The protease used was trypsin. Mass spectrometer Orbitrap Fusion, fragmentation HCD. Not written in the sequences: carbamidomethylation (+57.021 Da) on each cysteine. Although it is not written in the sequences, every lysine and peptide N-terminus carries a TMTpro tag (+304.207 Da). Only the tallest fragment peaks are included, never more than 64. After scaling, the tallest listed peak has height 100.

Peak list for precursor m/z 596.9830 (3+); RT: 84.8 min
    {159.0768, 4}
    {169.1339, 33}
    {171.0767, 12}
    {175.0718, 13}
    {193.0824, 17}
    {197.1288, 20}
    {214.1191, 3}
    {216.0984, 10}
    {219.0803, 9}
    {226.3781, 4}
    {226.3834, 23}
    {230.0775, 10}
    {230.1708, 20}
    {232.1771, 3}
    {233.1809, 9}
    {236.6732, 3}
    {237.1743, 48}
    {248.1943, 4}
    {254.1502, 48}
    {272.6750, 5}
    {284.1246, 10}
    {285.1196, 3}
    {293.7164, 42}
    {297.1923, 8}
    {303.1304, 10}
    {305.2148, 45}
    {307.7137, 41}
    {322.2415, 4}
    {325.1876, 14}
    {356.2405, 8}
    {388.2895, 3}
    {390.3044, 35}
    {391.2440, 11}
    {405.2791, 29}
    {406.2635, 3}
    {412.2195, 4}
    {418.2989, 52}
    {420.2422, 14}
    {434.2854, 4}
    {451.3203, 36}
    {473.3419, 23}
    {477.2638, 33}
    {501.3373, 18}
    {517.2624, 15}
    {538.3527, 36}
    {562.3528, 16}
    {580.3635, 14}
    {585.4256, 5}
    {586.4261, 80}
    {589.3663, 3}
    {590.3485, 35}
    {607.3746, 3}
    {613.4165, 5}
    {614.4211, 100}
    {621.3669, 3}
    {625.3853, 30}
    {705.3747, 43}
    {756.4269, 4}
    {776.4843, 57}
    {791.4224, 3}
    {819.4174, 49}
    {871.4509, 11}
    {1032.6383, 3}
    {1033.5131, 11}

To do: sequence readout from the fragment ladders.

Neutral mass 1787.927 Da (precursor m/z 596.9830, 3+).

y ions: C-terminus first, starting mass water plus a proton (19.018):
y1 451.3203: +432.3025 = K(+304.21)
y2 538.3527: +87.0324 = S
y3 625.3853: +87.0326 = S
y4 756.4269: +131.0416 = M
y5 871.4509: +115.0240 = D
Last y ion to whole peptide (MH+): 917.48 = a gap (residues unknown)

The b series is read from the N-terminus and starts from a proton (1.007):
b1 420.2422: +419.2349 = D with the terminal +304.21
b2 477.2638: +57.0216 = G
b3 590.3485: +113.0847 = L/I
b4 705.3747: +115.0262 = D
b5 819.4174: +114.0427 = N
b7 1033.5131: +214.0957 = a gap (could be D + V, in either order)

b 819.4174 plus y 871.4509 differs from the neutral mass plus two protons by 99.07 = V

The peptide DGIDNVDMSSK is the match, with a theoretical mass of 1787.922 Da. The steps do not tell L from I, so the letters chosen there are not shown by the ladders.

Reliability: 0.99
Interpreted peaks:
305.2148: cleaved tag
420.2422: b1
451.3203: y1
477.2638: b2
538.3527: y2
562.3528: a3
590.3485: b3
607.3746: y3-H2O
625.3853: y3
705.3747: b4
756.4269: y4
791.4224: a5
819.4174: b5
871.4509: y5
1033.5131: b7